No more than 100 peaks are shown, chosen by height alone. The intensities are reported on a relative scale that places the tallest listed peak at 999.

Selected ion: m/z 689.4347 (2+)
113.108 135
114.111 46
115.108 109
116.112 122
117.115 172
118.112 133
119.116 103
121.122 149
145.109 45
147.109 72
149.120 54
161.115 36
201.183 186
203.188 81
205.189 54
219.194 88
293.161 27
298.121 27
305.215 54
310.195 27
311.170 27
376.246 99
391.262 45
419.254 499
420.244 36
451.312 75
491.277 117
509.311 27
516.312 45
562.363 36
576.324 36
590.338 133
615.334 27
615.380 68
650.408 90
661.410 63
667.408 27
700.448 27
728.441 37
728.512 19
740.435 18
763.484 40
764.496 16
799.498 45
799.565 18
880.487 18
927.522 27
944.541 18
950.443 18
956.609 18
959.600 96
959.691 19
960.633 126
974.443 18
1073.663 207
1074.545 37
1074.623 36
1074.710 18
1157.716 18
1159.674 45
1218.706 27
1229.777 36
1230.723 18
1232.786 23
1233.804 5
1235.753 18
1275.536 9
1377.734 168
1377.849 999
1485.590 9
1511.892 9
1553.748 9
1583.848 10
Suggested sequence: [+304.2054]-NPVIAQK[+304.2054], firm, 99%
Backbone bonds with an ion: 6 of 6; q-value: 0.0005; Organism: Homo sapiens; Observed mass: 1376.855 Da
Assignments: 113.11 reporter, 114.11 reporter, 115.11 reporter, 116.11 reporter, 117.12 reporter, 118.11 reporter, 119.12 reporter, 121.12 reporter, 391.26 a1, 419.25 b1, 451.31 y1, 516.31 b2, 615.38 b3, 650.41 y3, 763.48 y4, 799.50 b5, 959.60 y6

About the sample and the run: The sample under study is from Homo sapiens. Experimental condition: strain: Calu-3; material: cells. enzyme=trypsin. These spectra were measured on TripleTOF 5600.